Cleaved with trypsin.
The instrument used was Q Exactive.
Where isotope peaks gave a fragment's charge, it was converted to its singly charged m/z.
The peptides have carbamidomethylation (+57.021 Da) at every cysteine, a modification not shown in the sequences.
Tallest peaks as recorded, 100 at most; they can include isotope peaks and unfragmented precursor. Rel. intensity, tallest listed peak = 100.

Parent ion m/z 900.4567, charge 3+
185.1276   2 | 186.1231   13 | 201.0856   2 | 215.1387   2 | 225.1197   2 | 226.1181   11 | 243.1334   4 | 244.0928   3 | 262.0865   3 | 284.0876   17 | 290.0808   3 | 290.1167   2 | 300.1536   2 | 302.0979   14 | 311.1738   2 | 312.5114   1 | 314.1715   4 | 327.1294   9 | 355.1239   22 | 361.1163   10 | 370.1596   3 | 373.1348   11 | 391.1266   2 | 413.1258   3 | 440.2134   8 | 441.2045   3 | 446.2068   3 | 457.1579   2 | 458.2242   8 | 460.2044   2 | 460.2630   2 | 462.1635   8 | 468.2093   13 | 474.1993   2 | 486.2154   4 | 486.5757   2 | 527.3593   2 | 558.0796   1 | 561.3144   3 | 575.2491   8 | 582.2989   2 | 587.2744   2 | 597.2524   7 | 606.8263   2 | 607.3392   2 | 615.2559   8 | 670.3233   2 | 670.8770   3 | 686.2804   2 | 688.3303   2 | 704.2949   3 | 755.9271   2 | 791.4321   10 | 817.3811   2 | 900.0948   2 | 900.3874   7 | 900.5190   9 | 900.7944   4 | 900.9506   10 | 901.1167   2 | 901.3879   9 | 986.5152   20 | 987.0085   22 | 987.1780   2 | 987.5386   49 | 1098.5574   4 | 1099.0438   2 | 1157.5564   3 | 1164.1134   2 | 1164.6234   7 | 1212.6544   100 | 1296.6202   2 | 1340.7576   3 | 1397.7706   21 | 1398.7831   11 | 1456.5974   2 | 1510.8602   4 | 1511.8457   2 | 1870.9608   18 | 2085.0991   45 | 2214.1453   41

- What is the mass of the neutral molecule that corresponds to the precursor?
  Applying (m/z − 1.00728) × 3 yields 2698.348 Da.

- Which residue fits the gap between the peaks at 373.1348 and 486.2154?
  For a gap of 113.0806, the match is leucine or isoleucine (L/I), with residue mass 113.0841.

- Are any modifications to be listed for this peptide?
  None.

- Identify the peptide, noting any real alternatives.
  EGDALELTCEAIGKPQPVMVTWVR 0.99

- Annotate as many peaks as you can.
  185.1276 -> internal AL, 186.1231 -> internal GK, 201.0856 -> internal EA, 215.1387 -> internal LT, 226.1181 -> internal PQ, 243.1334 -> internal LE, 244.0928 -> internal GDA, 262.0865 -> internal TC, 284.0876 -> b_3-H2O, 290.0808 -> internal CE, 300.1536 -> internal DAL, 302.0979 -> b_3, 314.1715 -> internal ALE, 355.1239 -> b_4-H2O, 361.1163 -> internal CEA, 373.1348 -> b_4, 391.1266 -> internal TCE, 458.2242 -> a_5, 460.2630 -> y_3, 462.1635 -> internal TCEA, 468.2093 -> b_5-H2O, 474.1993 -> internal CEAI, 486.2154 -> b_5, 561.3144 -> y_4, 597.2524 -> b_6-H2O, 606.8263 -> y_10 2+, 615.2559 -> b_6, 670.8770 -> y_11 2+, 755.9271 -> y_13 2+, 791.4321 -> y_6, 986.5152 -> y_17 2+, 987.0085 -> y_17 2+ 13C, 987.5386 -> y_8, 1098.5574 -> y_9-NH3, 1099.0438 -> y_19-NH3 2+, 1164.1134 -> y_20 2+, 1212.6544 -> y_10, 1340.7576 -> y_11, 1397.7706 -> y_12, 1398.7831 -> y_12 13C, 1510.8602 -> y_13, 1870.9608 -> y_16, 2085.0991 -> y_18, 2214.1453 -> y_19